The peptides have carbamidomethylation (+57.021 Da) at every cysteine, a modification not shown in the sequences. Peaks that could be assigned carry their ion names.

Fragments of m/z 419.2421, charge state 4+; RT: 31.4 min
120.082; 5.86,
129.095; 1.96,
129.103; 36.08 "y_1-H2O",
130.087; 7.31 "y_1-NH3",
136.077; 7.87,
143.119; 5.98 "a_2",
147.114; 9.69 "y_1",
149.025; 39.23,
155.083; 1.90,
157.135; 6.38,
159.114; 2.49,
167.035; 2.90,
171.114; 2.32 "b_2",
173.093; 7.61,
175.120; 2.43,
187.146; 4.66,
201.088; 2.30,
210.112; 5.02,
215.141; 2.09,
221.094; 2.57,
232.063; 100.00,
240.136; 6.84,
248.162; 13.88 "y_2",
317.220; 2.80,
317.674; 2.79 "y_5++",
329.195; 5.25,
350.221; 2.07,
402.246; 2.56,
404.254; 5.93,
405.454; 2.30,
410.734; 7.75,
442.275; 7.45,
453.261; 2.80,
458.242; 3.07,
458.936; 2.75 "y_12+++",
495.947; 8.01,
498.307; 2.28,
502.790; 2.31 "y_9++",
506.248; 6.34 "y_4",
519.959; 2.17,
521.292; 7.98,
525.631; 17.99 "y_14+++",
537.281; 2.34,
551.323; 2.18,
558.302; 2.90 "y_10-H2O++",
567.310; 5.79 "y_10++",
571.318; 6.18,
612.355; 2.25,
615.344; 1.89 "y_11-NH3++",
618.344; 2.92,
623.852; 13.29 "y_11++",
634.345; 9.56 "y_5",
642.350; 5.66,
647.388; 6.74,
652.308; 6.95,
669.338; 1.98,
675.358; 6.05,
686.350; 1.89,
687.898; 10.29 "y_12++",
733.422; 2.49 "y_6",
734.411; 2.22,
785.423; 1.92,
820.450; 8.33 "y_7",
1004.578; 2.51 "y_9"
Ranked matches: {"VAEKLEALSVKEETK": 0.99}
Mods: none
Precursor error: +8.7 ppm
Share of listed intensity explained: 34%
Residues the ladder does not order: A7-L8

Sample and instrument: Sample source (organism): Homo sapiens. The proteins had been digested by trypsin. How were the ions fragmented? By HCD.